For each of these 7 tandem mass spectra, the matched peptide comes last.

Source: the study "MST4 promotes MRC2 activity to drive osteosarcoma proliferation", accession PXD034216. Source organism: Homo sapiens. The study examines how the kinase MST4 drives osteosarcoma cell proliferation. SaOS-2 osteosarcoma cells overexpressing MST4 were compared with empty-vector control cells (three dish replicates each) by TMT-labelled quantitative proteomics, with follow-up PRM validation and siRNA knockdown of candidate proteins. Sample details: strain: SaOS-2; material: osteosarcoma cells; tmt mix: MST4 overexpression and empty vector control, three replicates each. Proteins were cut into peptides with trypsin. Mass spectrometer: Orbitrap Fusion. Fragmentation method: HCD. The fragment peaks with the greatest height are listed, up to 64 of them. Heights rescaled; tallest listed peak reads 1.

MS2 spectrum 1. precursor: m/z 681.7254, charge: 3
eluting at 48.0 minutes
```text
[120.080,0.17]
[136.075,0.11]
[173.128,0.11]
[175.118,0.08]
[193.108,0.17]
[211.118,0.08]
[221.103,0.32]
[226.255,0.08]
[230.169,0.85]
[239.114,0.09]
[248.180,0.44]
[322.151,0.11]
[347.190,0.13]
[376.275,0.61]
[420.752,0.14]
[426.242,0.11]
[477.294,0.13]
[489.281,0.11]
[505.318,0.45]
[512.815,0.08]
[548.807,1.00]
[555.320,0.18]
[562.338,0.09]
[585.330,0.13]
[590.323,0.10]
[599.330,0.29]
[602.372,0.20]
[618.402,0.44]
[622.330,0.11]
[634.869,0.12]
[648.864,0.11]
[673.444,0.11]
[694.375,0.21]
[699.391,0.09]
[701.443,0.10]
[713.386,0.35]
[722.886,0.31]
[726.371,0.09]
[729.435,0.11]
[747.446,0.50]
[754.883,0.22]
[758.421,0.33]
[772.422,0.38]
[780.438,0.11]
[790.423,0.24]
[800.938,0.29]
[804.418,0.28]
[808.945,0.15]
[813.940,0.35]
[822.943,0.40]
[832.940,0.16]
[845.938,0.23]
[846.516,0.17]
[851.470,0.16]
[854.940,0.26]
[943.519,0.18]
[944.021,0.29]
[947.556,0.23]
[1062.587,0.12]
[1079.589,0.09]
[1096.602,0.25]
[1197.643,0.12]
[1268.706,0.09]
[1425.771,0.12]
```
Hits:
1. (+229.16)-WRPQALDTVELEK(+229.16): confident, 99%
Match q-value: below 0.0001
Protein match: DNA topoisomerase 3-alpha (TOP3A, Q13472)
Measured neutral mass: 2042.154 Da
Order not fixed by the main ion series: W1-L6
Assignments: 548.807: b7++, 230.169: whole tag, 376.275: y1, 747.446: y4, 505.318: y2, 618.402: y3, 713.386: b10++, 599.330: b8++, 1096.602: b7, 947.556: y6, 555.320: b2-NH3, 846.516: y5, 851.470: b5-NH3, 1425.771: b10, 1062.587: y7, 1197.643: b8, 729.435: y4-H2O, 648.864: b9++, 426.242: b5-NH3++, 780.438: b4-NH3, 590.323: b8-H2O++, 1079.589: b7-NH3

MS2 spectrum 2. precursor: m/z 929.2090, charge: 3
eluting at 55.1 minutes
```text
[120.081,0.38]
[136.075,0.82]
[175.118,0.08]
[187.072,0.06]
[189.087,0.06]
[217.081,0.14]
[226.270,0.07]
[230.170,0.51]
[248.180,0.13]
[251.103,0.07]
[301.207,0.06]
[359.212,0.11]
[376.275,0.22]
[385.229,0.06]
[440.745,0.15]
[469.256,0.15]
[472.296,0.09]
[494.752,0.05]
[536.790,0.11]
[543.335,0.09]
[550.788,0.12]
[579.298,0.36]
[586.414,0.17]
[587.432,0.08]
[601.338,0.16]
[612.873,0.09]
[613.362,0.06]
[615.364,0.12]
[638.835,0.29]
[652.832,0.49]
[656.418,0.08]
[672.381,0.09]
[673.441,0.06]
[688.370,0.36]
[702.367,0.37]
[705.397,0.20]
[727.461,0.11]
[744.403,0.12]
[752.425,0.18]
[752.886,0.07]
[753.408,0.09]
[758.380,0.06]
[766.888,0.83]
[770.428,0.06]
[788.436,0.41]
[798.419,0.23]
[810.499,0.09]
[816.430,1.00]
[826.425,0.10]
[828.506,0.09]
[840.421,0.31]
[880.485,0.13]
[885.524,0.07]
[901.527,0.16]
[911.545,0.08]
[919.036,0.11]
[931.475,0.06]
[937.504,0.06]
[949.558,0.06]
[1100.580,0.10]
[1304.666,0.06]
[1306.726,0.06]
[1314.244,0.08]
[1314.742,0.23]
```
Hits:
1. (+229.16)-K(+229.16)FVVYEVLREDEFSPLK(+229.16): fairly confident, 90%
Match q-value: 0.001
Protein match: UDP-N-acetylhexosamine pyrophosphorylase (UAP1, Q16222)
Measured neutral mass: 2784.605 Da
Order not fixed by the main ion series: F2-E6, V7-D11, E12-F13, P15-L16
Assignments: 136.075: Imm-Y, 230.170: whole tag, 120.081: Imm-F, 376.275: y1, 586.414: y3, 919.036: b11++, 612.873: b6++, 656.418: y4-NH3, 587.432: b1, 673.441: y4, 949.558: y6

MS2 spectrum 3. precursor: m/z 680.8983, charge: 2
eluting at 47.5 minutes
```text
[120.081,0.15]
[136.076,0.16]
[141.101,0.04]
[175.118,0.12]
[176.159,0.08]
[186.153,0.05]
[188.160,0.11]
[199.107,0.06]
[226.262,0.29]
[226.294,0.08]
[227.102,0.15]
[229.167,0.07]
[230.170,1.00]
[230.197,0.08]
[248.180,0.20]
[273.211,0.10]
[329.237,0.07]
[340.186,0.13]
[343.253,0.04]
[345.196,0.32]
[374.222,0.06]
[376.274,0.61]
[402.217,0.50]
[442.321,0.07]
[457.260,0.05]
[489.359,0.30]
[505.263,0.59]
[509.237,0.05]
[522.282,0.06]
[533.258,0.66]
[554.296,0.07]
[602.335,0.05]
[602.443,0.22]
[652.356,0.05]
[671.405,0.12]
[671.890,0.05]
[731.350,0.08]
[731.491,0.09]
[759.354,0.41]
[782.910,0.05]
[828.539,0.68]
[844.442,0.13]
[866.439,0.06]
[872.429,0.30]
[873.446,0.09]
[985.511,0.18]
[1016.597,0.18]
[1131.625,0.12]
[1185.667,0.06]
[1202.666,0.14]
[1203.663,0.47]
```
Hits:
1. (+229.16)-DGMPELLK(+229.16): confident, 99%
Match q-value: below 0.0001
Protein match: Aprataxin (APTX, Q7Z2E3)
Measured neutral mass: 1359.782 Da
Order not fixed by the main ion series: none
Assignments: 230.170: whole tag, 828.539: y5, 533.258: b3, 376.274: y1, 505.263: a3, 402.217: b2, 759.354: b5, 345.196: b1, 872.429: b6, 489.359: y2, 602.443: y3, 985.511: b7, 1016.597: y7, 227.102: internal PE, 340.186: internal PEL, 844.442: a6, 731.491: y4, 374.222: a2, 199.107: internal PE-CO, 671.890: parent-H2O++

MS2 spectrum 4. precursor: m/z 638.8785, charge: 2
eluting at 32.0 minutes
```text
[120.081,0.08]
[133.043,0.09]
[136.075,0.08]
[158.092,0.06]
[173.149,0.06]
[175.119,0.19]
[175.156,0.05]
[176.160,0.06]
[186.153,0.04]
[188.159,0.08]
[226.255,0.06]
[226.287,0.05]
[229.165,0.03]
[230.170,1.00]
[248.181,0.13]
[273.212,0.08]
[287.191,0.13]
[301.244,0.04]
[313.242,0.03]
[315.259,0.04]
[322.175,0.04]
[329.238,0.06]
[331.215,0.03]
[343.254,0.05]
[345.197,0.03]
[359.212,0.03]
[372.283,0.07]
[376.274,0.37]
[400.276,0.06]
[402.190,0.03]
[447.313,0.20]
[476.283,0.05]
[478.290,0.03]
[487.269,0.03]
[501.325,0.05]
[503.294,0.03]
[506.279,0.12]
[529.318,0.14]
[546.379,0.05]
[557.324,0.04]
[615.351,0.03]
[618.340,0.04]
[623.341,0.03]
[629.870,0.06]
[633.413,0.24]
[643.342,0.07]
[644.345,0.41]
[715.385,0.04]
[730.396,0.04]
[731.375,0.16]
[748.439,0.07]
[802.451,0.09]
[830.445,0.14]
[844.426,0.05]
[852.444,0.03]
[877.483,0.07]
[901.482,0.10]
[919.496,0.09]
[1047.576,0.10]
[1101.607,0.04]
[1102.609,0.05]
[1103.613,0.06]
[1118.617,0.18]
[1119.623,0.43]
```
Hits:
1. (+229.16)-GLEDSVAK(+229.16): confident, 99%
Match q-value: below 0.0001
Protein match: E3 ubiquitin-protein ligase RNF213 (RNF213, Q63HN8)
Measured neutral mass: 1275.742 Da
Order not fixed by the main ion series: none
Assignments: 230.170: whole tag, 644.345: b4, 376.274: y1, 633.413: y4, 447.313: y2, 731.375: b5, 830.445: b6, 529.318: b3, 287.191: b1, 901.482: b7, 802.451: a6, 748.439: y5, 372.283: a2, 877.483: y6, 629.870: parent-H2O++, 400.276: b2, 501.325: a3, 546.379: y3, 487.269: y7-NH3++

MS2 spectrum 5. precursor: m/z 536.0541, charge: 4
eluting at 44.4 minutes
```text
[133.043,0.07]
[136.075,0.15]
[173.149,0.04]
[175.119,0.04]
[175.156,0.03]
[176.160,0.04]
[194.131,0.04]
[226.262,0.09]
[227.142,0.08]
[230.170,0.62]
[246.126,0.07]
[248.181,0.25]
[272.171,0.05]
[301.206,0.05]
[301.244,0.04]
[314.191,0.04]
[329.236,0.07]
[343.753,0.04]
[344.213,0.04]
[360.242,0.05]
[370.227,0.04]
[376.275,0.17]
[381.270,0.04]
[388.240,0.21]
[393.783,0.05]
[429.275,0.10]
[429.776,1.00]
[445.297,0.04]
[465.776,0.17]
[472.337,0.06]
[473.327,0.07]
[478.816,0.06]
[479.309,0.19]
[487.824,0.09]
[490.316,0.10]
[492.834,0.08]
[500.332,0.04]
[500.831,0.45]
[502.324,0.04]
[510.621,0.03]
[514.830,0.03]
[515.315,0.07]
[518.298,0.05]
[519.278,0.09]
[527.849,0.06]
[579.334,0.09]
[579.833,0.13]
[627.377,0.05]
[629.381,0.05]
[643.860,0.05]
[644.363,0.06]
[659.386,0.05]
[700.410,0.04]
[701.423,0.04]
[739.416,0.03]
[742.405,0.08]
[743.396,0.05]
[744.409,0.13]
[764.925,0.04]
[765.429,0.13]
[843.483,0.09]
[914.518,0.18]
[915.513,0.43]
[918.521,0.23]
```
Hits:
1. (+229.16)-K(+229.16)MPDVEQLYGLHPR: fairly confident, 90%
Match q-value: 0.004
Protein match: F-box only protein 38 (FBXO38, Q6PIJ6)
Measured neutral mass: 2140.187 Da
Order not fixed by the main ion series: K1-D4, G10-H12
Assignments: 230.170: whole tag, 465.776: b4++, 136.075: Imm-Y, 579.833: b6++, 579.334: y5, 742.405: y6, 515.315: b5++, 644.363: b7++ isotope, 643.860: b7++, 272.171: y2, 700.410: b8++, 175.119: y1

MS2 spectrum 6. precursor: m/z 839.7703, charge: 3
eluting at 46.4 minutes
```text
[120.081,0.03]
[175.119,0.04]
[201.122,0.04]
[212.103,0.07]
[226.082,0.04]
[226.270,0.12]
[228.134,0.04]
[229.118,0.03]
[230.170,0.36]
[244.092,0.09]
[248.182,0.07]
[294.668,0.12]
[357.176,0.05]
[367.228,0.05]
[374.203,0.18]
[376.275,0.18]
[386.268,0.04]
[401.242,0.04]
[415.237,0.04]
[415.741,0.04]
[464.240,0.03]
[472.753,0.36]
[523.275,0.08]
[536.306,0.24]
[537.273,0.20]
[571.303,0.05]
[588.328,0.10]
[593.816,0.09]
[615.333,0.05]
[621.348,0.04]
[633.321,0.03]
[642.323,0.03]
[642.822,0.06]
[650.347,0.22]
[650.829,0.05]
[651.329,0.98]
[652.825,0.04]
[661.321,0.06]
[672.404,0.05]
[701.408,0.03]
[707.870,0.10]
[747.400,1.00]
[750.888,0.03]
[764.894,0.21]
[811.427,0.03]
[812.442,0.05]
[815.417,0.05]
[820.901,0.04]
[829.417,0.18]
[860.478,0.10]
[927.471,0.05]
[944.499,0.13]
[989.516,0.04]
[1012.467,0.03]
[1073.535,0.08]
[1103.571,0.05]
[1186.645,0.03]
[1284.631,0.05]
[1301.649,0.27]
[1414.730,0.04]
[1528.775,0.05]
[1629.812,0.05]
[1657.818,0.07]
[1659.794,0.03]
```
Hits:
1. (+229.16)-RSDLQDELDINELPNC(+57.02)K(+229.16): confident, 99%
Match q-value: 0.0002
Protein match: Serine/threonine-protein phosphatase 4 regulatory subunit 1 (PPP4R1, Q8TF05)
Measured neutral mass: 2516.289 Da
Order not fixed by the main ion series: S2-D3
Assignments: 747.400: y4, 651.329: b9++, 472.753: b6++, 230.170: whole tag, 1301.649: b9, 536.306: y2, 650.347: y3, 764.894: b11++, 537.273: b7++, 376.275: y1, 374.203: y4++, 829.417: b12++, 944.499: b6, 294.668: b3++, 588.328: b3, 860.478: y5, 707.870: b10++, 593.816: b8++, 244.092: internal QD, 1073.535: b7, 212.103: internal PN, 1657.818: b12, 642.822: b9-NH3++, 927.471: b6-NH3, 1103.571: y7, 1284.631: b9-NH3, 812.442: b5-NH3, 1528.775: b11, 357.176: internal DLQ, 571.303: b3-NH3, 228.134: internal IN, 386.268: b1, 201.122: internal DL-CO, 1414.730: b10, 820.901: b12-NH3++, 415.237: b5++, 989.516: y6, 642.323: b9-H2O++, 633.321: y3-NH3, 701.408: b4, 229.118: internal DL, 464.240: b6-NH3++

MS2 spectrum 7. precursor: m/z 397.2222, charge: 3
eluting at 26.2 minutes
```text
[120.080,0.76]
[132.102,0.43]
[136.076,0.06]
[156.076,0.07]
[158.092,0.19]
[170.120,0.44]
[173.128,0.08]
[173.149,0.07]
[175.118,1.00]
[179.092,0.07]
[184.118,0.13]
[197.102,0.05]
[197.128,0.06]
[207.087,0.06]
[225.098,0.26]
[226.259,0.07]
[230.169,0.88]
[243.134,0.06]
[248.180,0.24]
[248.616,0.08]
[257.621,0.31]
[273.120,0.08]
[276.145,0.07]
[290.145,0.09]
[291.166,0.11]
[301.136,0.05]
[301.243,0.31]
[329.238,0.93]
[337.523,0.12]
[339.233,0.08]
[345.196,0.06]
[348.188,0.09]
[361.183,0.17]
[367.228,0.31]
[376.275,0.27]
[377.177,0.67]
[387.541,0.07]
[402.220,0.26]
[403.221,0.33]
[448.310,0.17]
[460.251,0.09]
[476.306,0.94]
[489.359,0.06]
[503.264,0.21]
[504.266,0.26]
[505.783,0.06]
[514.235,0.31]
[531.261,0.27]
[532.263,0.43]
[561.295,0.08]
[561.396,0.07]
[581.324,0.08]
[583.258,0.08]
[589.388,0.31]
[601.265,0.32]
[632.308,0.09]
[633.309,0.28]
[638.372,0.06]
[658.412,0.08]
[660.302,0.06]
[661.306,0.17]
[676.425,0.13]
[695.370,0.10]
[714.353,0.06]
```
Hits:
1. (+229.16)-VFLSHSDR: confident, 99%
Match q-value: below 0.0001
Protein match: Cyclin-dependent kinase 19 (CDK19, Q9BWU1)
Measured neutral mass: 1188.645 Da
Order not fixed by the main ion series: none
Assignments: 175.118: y1, 476.306: b2, 329.238: b1, 230.169: whole tag, 120.080: Imm-F, 377.177: y3, 601.265: y5, 589.388: b3, 257.621: y4++, 301.243: a1, 514.235: y4, 225.098: internal SH, 158.092: y1-NH3, 448.310: a2, 676.425: b4, 290.145: y2, 348.188: internal FLS, 658.412: b4-H2O, 273.120: y2-NH3, 583.258: y5-H2O, 248.616: y4-H2O++, 561.396: a3, 714.353: y6, 207.087: internal SH-H2O, 197.102: internal SH-CO, 301.136: y5++